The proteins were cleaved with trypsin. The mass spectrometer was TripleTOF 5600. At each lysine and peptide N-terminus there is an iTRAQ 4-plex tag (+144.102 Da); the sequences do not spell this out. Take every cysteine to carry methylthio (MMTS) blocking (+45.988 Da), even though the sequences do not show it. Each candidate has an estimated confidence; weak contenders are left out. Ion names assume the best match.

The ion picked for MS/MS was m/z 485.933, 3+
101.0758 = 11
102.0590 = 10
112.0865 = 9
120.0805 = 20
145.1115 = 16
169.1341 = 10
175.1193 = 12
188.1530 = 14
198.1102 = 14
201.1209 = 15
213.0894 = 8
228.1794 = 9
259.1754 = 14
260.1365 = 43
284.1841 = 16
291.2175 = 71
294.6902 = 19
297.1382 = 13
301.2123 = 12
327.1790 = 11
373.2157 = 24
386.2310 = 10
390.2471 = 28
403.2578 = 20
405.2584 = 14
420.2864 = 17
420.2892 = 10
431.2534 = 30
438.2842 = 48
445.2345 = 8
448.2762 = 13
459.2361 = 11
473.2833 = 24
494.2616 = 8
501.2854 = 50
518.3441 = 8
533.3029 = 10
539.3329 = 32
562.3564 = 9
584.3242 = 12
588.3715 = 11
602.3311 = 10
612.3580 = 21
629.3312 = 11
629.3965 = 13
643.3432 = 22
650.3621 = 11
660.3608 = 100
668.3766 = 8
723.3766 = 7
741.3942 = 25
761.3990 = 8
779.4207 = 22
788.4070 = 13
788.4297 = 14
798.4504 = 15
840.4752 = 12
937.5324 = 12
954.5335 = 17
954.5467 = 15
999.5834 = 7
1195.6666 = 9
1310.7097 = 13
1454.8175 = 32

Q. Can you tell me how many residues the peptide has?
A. Peptide length = 9 residues.

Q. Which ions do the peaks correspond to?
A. 291.2175 y1; 438.2842 y2; 539.3329 y3; 668.3766 y4; 301.2123 b1; 448.2762 b2; 660.3608 b4; 459.2361 b6^2+; 650.3621 y4-H2O; 431.2534 b2-NH3; 643.3432 b4-NH3; 420.2864 a2; 112.0865 imm(R-NH3); 120.0805 imm(F); 145.1115 cleaved tag

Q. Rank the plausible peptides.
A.
1. RFPDQETFK - high

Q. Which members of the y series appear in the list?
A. y1, y2, y3 and y4.

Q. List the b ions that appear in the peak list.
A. b1, b2, b4 and b6.

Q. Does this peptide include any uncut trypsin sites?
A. 1, after R1.